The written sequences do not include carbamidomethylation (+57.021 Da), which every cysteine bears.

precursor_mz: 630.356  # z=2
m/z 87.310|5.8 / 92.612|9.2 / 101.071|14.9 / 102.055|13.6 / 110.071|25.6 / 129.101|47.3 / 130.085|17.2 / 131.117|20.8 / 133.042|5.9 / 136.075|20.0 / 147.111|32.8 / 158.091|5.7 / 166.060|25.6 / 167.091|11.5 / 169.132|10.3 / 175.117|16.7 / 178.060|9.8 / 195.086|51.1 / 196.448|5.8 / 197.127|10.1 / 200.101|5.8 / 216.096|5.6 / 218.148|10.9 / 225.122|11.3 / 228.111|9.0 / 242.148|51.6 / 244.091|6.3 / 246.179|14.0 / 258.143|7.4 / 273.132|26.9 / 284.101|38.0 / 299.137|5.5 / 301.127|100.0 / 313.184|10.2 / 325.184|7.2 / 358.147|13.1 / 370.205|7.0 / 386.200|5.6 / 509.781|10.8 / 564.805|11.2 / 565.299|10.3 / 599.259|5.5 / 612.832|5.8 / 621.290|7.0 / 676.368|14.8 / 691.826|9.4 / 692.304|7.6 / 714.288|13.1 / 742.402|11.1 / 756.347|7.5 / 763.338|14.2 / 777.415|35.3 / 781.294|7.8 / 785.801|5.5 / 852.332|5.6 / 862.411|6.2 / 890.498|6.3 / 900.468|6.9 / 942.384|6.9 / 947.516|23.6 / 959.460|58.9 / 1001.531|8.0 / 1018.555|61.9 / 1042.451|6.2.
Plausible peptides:
1. IQAGLTSTANKR (confidence 0.99)
Formula: C52H94N18O18
Calculated mass: 1258.6993 Da
Bonds covered: 6 of 11
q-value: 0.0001
Protein match: Dynactin 3 (p22) (DCTN3, A0A671VMD5)
Location: 42-53
Organism: Sparus aurata
Observed mass: 1258.697 Da
Peaks accounted for: imm(Q) at 101.071, y1-NH3 at 158.091, y1 at 175.117, b2-NH3 at 225.122, b2 at 242.148, b3 at 313.184, b4 at 370.205, y10^2+ at 509.781, y11-H2O^2+ at 564.805, y11-NH3^2+ at 565.299, y6 at 676.368, y7 at 777.415, y8 at 890.498, y9 at 947.516, y10-NH3 at 1001.531, y10 at 1018.555

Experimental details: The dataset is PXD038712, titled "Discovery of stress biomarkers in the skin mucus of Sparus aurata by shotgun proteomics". Source species: Sparus aurata. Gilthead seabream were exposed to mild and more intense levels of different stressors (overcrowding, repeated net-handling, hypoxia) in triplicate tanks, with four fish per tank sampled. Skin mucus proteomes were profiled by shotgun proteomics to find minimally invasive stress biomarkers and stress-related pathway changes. Experimental condition: material: skin mucus; treatment: hypoxia. Proteins were cut into peptides with trypsin. Spectrometer: Q Exactive.